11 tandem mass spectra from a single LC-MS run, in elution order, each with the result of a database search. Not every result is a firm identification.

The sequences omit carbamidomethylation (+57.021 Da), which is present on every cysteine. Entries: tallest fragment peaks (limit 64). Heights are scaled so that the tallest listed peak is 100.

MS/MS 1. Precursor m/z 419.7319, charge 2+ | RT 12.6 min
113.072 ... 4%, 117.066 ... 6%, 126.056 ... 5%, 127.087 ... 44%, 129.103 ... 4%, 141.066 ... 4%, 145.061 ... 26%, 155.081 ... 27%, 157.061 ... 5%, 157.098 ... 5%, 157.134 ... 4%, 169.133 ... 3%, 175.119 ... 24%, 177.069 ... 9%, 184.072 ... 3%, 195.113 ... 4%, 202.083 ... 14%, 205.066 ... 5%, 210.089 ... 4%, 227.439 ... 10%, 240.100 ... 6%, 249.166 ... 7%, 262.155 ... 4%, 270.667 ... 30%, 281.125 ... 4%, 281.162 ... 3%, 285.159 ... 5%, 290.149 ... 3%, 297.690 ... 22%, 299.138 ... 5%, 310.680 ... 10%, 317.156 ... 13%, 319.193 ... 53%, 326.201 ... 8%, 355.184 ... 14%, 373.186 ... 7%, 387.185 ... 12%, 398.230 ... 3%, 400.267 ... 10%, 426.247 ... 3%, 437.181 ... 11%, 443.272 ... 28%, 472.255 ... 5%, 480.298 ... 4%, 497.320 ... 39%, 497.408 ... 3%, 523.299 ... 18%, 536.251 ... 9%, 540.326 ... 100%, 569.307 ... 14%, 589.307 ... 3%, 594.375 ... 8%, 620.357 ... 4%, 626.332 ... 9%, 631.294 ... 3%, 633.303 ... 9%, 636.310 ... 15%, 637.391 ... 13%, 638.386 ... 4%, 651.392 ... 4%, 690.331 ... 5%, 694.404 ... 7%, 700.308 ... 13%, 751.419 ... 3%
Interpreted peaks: 117.066 -> a2+, 127.087 -> internal GP-CO, 145.061 -> b2+, 155.081 -> internal GP, 175.119 -> y1+, 184.072 -> b3-H2O+, 195.113 -> internal PP, 202.083 -> b3+, 262.155 -> y4-NH3++, 270.667 -> y4++, 281.125 -> b4-H2O+, 299.138 -> b4+, 310.680 -> y5-NH3++, 319.193 -> y5++, 426.247 -> y3-NH3+, 443.272 -> y3+, 523.299 -> y4-NH3+, 540.326 -> y4+, 620.357 -> y5-NH3+, 694.404 -> y6+, 751.419 -> y7+
Top hit: SGGPPPK(carb)R
Estimated probability: 90%

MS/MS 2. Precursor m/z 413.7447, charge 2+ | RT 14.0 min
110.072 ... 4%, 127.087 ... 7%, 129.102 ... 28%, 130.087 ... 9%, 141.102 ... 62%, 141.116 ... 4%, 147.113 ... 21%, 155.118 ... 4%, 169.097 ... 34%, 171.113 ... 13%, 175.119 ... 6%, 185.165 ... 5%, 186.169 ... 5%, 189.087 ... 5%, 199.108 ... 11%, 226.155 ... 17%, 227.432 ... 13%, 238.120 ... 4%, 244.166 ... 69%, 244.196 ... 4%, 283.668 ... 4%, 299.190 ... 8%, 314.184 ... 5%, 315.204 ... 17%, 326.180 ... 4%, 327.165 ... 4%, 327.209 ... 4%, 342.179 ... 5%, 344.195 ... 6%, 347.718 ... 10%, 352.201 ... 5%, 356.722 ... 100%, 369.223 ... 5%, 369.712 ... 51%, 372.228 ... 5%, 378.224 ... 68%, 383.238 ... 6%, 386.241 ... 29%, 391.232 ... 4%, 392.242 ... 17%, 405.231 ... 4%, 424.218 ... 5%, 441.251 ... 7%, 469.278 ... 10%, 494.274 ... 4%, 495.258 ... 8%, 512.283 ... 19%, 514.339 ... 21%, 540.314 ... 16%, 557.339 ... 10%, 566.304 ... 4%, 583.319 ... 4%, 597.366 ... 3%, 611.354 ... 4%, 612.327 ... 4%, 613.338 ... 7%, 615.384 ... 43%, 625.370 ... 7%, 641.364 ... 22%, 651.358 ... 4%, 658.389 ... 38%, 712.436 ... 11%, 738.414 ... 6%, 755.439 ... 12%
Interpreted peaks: 129.102 -> y1-H2O+, 130.087 -> y1-NH3+, 141.102 -> a2+, 147.113 -> y1+, 169.097 -> b2+, 171.113 -> internal PT-CO, 199.108 -> internal PT, 226.155 -> y2-H2O+, 244.166 -> y2+, 314.184 -> internal K(carb)AA, 315.204 -> y3+, 326.180 -> internal TK(carb)A-H2O, 344.195 -> internal TK(carb)A, 369.223 -> y7-H2O++, 369.712 -> y7-NH3++, 378.224 -> y7++, 386.241 -> y4+, 405.231 -> precursor-NH3++, 424.218 -> b4-NH3+, 441.251 -> b4+, 494.274 -> b5-H2O+, 495.258 -> b5-NH3+, 512.283 -> b5+, 540.314 -> y5-NH3+, 557.339 -> y5+, 583.319 -> b6+, 641.364 -> y6-NH3+, 658.389 -> y6+, 738.414 -> y7-NH3+, 755.439 -> y7+
Top hit: APTK(carb)AAPK
Estimated probability: 85%

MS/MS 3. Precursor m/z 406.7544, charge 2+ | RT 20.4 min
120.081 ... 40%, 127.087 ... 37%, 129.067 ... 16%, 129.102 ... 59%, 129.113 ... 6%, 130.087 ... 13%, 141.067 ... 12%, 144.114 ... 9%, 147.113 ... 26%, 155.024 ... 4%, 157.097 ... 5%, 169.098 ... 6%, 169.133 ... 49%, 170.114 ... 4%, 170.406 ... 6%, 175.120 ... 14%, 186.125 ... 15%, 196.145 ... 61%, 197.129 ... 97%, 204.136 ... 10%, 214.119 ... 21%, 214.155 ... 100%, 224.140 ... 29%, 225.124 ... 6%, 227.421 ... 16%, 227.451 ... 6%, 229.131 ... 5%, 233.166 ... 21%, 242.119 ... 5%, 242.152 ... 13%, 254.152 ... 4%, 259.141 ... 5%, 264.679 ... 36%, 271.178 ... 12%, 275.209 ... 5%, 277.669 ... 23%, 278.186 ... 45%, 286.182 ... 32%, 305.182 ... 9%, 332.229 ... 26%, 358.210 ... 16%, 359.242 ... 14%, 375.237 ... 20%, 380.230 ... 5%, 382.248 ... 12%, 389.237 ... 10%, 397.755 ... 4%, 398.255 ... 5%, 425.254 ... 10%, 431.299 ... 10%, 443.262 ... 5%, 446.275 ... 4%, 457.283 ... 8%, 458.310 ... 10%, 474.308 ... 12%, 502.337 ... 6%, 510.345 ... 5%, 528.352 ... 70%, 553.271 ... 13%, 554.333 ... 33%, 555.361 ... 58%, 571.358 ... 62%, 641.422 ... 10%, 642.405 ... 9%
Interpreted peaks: 129.102 -> y1-H2O+, 130.087 -> y1-NH3+, 147.113 -> y1+, 214.155 -> a2+, 224.140 -> b2-H2O+, 225.124 -> b2-NH3+, 242.152 -> b2+, 254.152 -> internal PVG, 277.669 -> y5-NH3++, 286.182 -> y5++, 358.210 -> y3-NH3+, 375.237 -> y3+, 397.755 -> precursor-H2O++, 425.254 -> internal PVGK(carb), 457.283 -> y4-NH3+, 474.308 -> y4+, 554.333 -> y5-NH3+, 571.358 -> y5+
Top hit: QLPVGK(carb)K
Estimated probability: 80%

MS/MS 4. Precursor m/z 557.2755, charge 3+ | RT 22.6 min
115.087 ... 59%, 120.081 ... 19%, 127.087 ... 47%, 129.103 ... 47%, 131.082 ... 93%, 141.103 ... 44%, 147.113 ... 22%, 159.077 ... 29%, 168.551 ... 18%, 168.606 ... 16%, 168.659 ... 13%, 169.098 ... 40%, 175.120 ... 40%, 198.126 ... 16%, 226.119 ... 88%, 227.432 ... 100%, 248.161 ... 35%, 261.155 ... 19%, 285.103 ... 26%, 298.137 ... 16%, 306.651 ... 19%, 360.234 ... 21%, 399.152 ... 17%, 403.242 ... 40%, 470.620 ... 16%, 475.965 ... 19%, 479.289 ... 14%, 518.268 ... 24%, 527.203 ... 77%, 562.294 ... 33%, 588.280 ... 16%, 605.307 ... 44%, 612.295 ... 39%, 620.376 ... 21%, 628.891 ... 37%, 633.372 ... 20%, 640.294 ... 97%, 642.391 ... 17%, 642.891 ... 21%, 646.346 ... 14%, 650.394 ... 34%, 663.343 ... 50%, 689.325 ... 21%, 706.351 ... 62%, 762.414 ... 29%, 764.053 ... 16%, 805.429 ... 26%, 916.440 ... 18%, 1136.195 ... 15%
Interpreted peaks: 175.120 -> y1+, 285.103 -> b2+, 399.152 -> b3+, 403.242 -> y3+, 518.268 -> y4+, 527.203 -> b4+, 588.280 -> y5-NH3+, 605.307 -> y5+, 612.295 -> a5+, 640.294 -> b5+, 689.325 -> y6-NH3+, 706.351 -> y6+, 805.429 -> y7+, 916.440 -> y8-NH3+
Top hit: M(ox)HNQIPQVTSDGK(carb)R
Estimated probability: 85%

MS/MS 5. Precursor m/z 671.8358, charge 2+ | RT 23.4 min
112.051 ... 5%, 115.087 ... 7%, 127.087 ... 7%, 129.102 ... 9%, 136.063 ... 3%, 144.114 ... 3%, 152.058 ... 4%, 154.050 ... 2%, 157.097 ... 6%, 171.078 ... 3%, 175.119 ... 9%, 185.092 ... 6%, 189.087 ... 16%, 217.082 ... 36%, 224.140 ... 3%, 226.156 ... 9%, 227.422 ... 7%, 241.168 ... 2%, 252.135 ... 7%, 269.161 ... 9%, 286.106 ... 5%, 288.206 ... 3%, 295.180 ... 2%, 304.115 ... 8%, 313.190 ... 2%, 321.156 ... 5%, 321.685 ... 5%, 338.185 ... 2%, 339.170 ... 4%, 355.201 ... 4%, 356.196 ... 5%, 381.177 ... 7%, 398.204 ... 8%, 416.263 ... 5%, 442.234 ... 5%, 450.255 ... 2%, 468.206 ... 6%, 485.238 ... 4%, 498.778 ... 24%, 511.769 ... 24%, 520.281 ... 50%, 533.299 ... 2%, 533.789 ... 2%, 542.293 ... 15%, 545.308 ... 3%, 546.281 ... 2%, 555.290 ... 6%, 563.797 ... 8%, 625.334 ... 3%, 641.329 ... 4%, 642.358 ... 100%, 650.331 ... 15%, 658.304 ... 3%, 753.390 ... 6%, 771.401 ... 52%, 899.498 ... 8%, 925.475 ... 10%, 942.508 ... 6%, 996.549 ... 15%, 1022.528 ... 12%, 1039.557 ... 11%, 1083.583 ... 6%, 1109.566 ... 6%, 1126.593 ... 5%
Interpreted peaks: 157.097 -> internal SP-CO, 175.119 -> y1+, 185.092 -> internal SP, 189.087 -> a2+, 217.082 -> b2+, 241.168 -> internal PK(carb)-CO, 269.161 -> internal PK(carb), 286.106 -> b3-H2O+, 288.206 -> y2+, 304.115 -> b3+, 321.685 -> y5++, 338.185 -> internal SPK(carb)-H2O, 356.196 -> internal SPK(carb), 398.204 -> internal PK(carb)E, 416.263 -> y3+, 485.238 -> internal ESPK(carb), 511.769 -> y8-NH3++, 520.281 -> y8++, 545.308 -> y4+, 555.290 -> y9-NH3++, 563.797 -> y9++, 625.334 -> y5-NH3+, 642.358 -> y5+, 753.390 -> y6-H2O+, 771.401 -> y6+, 925.475 -> y7-NH3+, 942.508 -> y7+, 1022.528 -> y8-NH3+, 1039.557 -> y8+, 1109.566 -> y9-NH3+, 1126.593 -> y9+
Top hit: SESPK(carb)EPEQLR
Estimated probability: 90%

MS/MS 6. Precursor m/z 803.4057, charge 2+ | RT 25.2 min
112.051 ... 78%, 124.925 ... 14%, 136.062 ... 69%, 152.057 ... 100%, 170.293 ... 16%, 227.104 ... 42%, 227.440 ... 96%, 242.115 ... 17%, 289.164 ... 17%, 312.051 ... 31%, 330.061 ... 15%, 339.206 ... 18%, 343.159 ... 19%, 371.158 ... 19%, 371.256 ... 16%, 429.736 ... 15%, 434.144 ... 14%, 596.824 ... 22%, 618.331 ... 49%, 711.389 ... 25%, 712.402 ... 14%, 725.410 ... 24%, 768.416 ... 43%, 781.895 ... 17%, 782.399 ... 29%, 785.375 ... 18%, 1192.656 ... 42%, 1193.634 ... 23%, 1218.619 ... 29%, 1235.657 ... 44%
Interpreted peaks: 242.115 -> b3+, 289.164 -> y3+, 339.206 -> internal PLQ, 371.158 -> b4+, 618.331 -> y12++, 711.389 -> y7+, 768.416 -> y8+, 1218.619 -> y12-NH3+, 1235.657 -> y12+
Top hit: SGPEPLQEGPGPK(carb)GGR
Estimated probability: 30%

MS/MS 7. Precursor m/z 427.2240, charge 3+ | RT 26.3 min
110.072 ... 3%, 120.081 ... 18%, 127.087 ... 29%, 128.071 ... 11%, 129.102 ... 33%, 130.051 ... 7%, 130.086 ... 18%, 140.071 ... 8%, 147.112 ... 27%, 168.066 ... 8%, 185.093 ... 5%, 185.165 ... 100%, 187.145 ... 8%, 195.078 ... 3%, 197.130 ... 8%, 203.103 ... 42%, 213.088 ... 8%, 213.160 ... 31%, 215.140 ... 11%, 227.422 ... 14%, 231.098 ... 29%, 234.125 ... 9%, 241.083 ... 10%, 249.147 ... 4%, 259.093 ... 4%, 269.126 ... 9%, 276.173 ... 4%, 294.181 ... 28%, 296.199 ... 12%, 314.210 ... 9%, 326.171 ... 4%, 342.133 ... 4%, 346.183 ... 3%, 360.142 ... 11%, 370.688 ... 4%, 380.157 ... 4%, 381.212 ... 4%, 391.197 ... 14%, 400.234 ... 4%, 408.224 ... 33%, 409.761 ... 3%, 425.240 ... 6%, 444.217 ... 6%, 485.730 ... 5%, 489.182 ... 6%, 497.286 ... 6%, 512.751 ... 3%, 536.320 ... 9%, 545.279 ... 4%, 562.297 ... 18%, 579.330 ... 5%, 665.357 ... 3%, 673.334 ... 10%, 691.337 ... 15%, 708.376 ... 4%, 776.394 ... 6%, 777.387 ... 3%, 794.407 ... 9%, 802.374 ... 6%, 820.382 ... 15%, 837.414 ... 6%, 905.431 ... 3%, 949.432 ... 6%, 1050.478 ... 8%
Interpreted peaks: 120.081 -> Imm-F, 129.102 -> y1-H2O+, 130.086 -> y1-NH3+, 147.112 -> y1+, 185.165 -> a2+, 187.145 -> internal IT-CO, 197.130 -> internal IT-H2O, 203.103 -> internal TE-CO, 213.088 -> internal TE-H2O, 213.160 -> b2+, 215.140 -> internal IT, 231.098 -> internal TE, 241.083 -> internal EE-H2O, 259.093 -> internal EE, 276.173 -> y2-H2O+, 294.181 -> y2+, 296.199 -> b3-H2O+, 314.210 -> b3+, 342.133 -> internal TEE-H2O, 360.142 -> internal TEE, 391.197 -> y3-NH3+, 408.224 -> y3+, 425.240 -> b4-H2O+, 489.182 -> internal TEEE, 562.297 -> y4-NH3+, 579.330 -> y4+, 691.337 -> y5-NH3+, 708.376 -> y5+, 820.382 -> y6-NH3+, 837.414 -> y6+, 949.432 -> y7-NH3+, 1050.478 -> y8-NH3+
Top hit: VITEEEK(carb)NFK
Estimated probability: 90%

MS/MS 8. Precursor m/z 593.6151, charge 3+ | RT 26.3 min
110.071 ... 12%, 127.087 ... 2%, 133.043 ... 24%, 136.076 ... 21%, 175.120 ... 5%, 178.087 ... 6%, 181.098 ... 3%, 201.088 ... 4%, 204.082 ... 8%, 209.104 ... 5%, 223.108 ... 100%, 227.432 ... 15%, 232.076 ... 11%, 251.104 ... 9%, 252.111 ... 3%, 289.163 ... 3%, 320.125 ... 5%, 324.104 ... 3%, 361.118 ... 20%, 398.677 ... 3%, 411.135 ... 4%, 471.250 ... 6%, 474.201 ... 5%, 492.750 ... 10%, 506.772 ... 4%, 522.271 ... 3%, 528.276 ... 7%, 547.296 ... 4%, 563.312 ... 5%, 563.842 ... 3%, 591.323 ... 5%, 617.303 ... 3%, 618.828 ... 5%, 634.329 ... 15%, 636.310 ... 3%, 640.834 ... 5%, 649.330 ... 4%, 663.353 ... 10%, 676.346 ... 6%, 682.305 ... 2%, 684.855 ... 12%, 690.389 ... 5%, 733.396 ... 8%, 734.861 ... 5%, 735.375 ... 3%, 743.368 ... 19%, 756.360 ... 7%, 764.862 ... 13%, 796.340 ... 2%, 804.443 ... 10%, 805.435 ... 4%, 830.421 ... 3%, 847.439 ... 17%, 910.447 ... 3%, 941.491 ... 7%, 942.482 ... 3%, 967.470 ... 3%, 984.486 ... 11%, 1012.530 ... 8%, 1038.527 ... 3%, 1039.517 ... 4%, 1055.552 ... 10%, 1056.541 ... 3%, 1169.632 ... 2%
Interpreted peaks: 110.071 -> Imm-H, 133.043 -> Imm-C(cam), 136.076 -> Imm-Y, 175.120 -> y1+, 201.088 -> internal AE, 204.082 -> internal CA-CO, 209.104 -> internal AH, 223.108 -> a2+, 232.076 -> internal CA, 251.104 -> b2+, 252.111 -> internal HN, 289.163 -> y2+, 324.104 -> internal YC, 361.118 -> internal CAE, 411.135 -> b3+, 474.201 -> internal CAEI, 492.750 -> y8++, 528.276 -> y9++, 547.296 -> y4+, 617.303 -> y5-NH3+, 634.329 -> y5+, 649.330 -> y11++, 676.346 -> y12-NH3++, 684.855 -> y12++, 733.396 -> y6+, 756.360 -> y13-NH3++, 764.862 -> y13++, 830.421 -> y7-NH3+, 847.439 -> y7+, 967.470 -> y8-NH3+, 984.486 -> y8+, 1038.527 -> y9-NH3+, 1055.552 -> y9+
Top hit: SYCAEIAHNVSSK(carb)NR
Estimated probability: 85%

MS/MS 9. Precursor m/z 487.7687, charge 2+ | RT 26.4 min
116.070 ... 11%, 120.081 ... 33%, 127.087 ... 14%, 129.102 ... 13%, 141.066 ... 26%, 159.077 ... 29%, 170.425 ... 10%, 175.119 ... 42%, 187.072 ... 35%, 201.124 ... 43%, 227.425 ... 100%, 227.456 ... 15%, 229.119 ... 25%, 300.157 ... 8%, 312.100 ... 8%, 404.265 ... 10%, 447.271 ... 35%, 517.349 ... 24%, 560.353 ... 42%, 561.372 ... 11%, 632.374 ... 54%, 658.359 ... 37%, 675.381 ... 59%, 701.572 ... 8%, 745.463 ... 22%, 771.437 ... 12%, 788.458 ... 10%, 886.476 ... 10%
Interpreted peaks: 159.077 -> a2+, 175.119 -> y1+, 187.072 -> b2+, 201.124 -> internal DI-CO, 229.119 -> internal DI, 300.157 -> b3+, 447.271 -> y3+, 560.353 -> y4+, 658.359 -> y5-NH3+, 675.381 -> y5+, 771.437 -> y6-NH3+
Top hit: ADIDLTK(carb)R
Estimated probability: 85%

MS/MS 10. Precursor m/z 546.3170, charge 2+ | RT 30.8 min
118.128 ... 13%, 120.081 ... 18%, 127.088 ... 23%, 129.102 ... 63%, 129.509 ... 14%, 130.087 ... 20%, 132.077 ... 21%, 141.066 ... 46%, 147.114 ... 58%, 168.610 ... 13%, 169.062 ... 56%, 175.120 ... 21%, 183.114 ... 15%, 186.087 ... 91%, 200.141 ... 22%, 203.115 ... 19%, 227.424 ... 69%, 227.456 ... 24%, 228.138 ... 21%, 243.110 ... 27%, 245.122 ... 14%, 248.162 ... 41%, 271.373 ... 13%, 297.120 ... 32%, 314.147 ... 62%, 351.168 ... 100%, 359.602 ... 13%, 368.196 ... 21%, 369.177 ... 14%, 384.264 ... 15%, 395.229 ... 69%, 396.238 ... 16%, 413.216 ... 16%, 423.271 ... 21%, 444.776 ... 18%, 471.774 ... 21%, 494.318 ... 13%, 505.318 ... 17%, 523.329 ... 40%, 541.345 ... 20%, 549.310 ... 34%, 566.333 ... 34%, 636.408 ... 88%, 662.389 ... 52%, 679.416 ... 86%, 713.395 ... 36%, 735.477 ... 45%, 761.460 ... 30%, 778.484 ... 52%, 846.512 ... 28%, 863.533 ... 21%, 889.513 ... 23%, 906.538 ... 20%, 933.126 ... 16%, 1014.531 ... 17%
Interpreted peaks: 120.081 -> Imm-F, 129.102 -> y1-H2O+, 130.087 -> y1-NH3+, 147.114 -> y1+, 169.062 -> b2-NH3+, 186.087 -> b2+, 243.110 -> internal NQ, 248.162 -> y2+, 297.120 -> b3-NH3+, 314.147 -> b3+, 384.264 -> internal VLK(carb), 395.229 -> y3+, 413.216 -> b4+, 444.776 -> y7-H2O++, 549.310 -> y4-NH3+, 566.333 -> y4+, 662.389 -> y5-NH3+, 679.416 -> y5+, 761.460 -> y6-NH3+, 778.484 -> y6+, 889.513 -> y7-NH3+, 906.538 -> y7+
Top hit: ANQVLK(carb)FTK
Estimated probability: 85%

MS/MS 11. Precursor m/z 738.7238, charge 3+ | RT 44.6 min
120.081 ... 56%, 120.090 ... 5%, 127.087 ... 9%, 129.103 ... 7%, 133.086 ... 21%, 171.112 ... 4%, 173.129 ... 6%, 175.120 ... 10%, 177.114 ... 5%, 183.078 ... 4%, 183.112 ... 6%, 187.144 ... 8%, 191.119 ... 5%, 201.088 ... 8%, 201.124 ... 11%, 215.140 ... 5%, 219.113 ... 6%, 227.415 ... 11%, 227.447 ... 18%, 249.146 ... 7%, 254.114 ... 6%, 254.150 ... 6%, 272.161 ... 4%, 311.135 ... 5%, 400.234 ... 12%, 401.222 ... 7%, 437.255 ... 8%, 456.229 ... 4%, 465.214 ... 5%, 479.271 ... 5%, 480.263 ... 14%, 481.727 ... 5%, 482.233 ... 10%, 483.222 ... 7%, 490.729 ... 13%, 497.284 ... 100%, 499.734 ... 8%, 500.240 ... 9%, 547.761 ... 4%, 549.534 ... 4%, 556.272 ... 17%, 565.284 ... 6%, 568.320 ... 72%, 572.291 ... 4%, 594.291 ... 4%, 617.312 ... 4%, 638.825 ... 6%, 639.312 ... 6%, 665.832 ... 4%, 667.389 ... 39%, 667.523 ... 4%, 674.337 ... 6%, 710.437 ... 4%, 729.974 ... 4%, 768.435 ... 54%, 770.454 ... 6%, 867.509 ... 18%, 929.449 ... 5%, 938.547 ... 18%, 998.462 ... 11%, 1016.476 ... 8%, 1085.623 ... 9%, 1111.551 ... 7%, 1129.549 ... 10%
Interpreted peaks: 120.081 -> Imm-F, 171.112 -> internal AV, 173.129 -> internal SL-CO, 175.120 -> y1+, 183.078 -> b2-H2O+, 183.112 -> internal SL-H2O, 191.119 -> internal FA-CO, 201.088 -> b2+, 201.124 -> internal SL, 219.113 -> internal FA, 249.146 -> y5++, 254.114 -> b3-H2O+, 254.150 -> internal AVT-H2O, 272.161 -> internal AVT, 311.135 -> b4-H2O+, 400.234 -> y4+, 465.214 -> b10++, 480.263 -> y5-NH3+, 482.233 -> b5-H2O+, 483.222 -> b5-NH3+, 497.284 -> y5+, 499.734 -> b11-H2O++, 500.240 -> b5+, 556.272 -> b12-H2O++, 565.284 -> b12++, 568.320 -> y6+, 638.825 -> b13++, 667.389 -> y7+, 674.337 -> b14++, 768.435 -> y8+, 867.509 -> y9+, 929.449 -> b10+, 938.547 -> y10+, 998.462 -> b11-H2O+, 1016.476 -> b11+, 1085.623 -> y11+, 1111.551 -> b12-H2O+, 1129.549 -> b12+
Top hit: EAAGK(carb)SSGPTSLFAVTVAPPGAR
Estimated probability: 85%

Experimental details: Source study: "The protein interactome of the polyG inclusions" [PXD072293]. Taxonomy: Homo sapiens. The study identifies proteins associated with polyG intranuclear inclusions, relevant to neuronal intranuclear inclusion disease. HEK293T cells expressing nuclear-localized polyG–EGFP were lysed and the inclusions were purified by differential centrifugation and high-salt and sarcosyl washes, then analysed by proteomics. Sample conditions: strain: HEK293T; material: cells; genotype: nuclear polyG-EGFP overexpression; treatment: transfection with polyG-EGFP plasmid; time: 48 hours post transfection; extract: purified sarcosyl-insoluble inclusion fraction. Digestion enzyme: trypsin. Instrument used: timsTOF Pro. Fragmentation used: HCD.